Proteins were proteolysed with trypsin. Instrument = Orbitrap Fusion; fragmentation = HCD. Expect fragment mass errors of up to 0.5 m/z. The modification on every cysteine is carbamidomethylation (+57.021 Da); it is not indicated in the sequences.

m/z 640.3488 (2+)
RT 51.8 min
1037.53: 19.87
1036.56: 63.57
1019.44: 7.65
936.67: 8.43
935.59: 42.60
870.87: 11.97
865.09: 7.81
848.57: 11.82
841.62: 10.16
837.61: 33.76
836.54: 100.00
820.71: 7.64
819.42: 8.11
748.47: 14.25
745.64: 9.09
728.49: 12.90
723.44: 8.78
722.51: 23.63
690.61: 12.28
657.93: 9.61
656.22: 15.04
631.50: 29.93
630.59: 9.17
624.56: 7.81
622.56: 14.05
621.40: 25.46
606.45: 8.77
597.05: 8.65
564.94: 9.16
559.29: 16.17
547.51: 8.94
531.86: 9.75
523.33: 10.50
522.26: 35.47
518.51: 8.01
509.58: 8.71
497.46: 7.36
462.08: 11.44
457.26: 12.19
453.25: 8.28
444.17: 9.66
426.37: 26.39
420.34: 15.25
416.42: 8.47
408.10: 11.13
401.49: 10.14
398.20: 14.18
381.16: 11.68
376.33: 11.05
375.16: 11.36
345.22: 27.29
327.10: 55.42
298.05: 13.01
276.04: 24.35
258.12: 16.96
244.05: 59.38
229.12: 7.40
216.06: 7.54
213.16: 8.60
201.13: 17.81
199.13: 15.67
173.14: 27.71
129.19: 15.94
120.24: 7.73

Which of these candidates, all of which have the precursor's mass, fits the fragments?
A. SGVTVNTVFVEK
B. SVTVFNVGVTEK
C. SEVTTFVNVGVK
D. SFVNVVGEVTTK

SGVTVNTVFVEK (A). Matching the b and y ions to the spectrum gives 13 for A, 3 for B, 3 for C and 4 for D.

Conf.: 0.99
Peak labels: 276.04 -> y2, 375.16 -> y3, 522.26 -> y4, 621.40 -> y5, 722.51 -> y6, 836.54 -> y7, 935.59 -> y8, 1036.56 -> y9, 597.05 -> y11^2+, 244.05 -> b3, 345.22 -> b4, 444.17 -> b5, 129.19 -> y1-H2O, 258.12 -> y2-H2O, 819.42 -> y7-NH3, 1019.44 -> y9-NH3, 327.10 -> b4-H2O, 426.37 -> b5-H2O, 216.06 -> a3, 416.42 -> a5, 631.50 -> prec-H2O^2+, 120.24 -> immonium F, 523.33 -> y4 13C, 723.44 -> y6 13C, 837.61 -> y7 13C, 936.67 -> y8 13C, 1037.53 -> y9 13C